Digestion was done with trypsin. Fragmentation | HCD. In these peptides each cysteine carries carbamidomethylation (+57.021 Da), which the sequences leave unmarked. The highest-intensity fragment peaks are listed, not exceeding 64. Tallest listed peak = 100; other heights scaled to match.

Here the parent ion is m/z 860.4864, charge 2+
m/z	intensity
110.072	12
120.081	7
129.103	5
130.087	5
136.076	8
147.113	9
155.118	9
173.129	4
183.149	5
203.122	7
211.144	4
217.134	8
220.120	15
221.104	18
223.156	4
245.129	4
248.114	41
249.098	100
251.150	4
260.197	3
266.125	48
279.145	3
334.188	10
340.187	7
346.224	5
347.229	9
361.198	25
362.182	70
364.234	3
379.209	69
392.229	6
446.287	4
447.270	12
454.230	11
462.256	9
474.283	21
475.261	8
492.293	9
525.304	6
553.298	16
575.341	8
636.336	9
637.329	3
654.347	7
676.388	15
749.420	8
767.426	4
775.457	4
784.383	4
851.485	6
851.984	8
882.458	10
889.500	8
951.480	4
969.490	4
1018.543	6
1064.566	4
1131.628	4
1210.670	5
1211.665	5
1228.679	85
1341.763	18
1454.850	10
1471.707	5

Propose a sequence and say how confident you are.
QHIIPLENVTIDSIK (confidence 99%)

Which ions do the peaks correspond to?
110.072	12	immonium H
120.081	7	?
129.103	5	y1-H2O
130.087	5	y1-NH3
136.076	8	?
147.113	9	y1
155.118	9	?
173.129	4	?
183.149	5	internal IP-CO
203.122	7	?
211.144	4	internal IP
217.134	8	?
220.120	15	?
221.104	18	?
223.156	4	internal HI-CO
245.129	4	?
248.114	41	b2-H2O
249.098	100	b2-NH3
251.150	4	internal HI
260.197	3	y2
266.125	48	b2
279.145	3	?
334.188	10	?
340.187	7	internal PLE
346.224	5	?
347.229	9	y3
361.198	25	b3-H2O
362.182	70	b3-NH3
364.234	3	internal HII
379.209	69	b3
392.229	6	?
446.287	4	?
447.270	12	?
454.230	11	internal PLEN
462.256	9	y4
474.283	21	b4-H2O
475.261	8	b4-NH3
492.293	9	b4
525.304	6	?
553.298	16	internal PLENV
575.341	8	y5
636.336	9	?
637.329	3	?
654.347	7	internal PLENVT
676.388	15	y6
749.420	8	?
767.426	4	?
775.457	4	y7
784.383	4	?
851.485	6	precursor-H2O 2+
851.984	8	precursor-H2O 2+ M+1
882.458	10	?
889.500	8	y8
951.480	4	?
969.490	4	?
1018.543	6	y9
1064.566	4	?
1131.628	4	y10
1210.670	5	y11-H2O
1211.665	5	y11-H2O M+1
1228.679	85	y11
1341.763	18	y12
1454.850	10	y13
1471.707	5	?

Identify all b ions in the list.
b2, b3 and b4.

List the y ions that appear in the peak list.
y1, y2, y3, y4, y5, y6, y7, y8, y9, y10, y11, y12 and y13.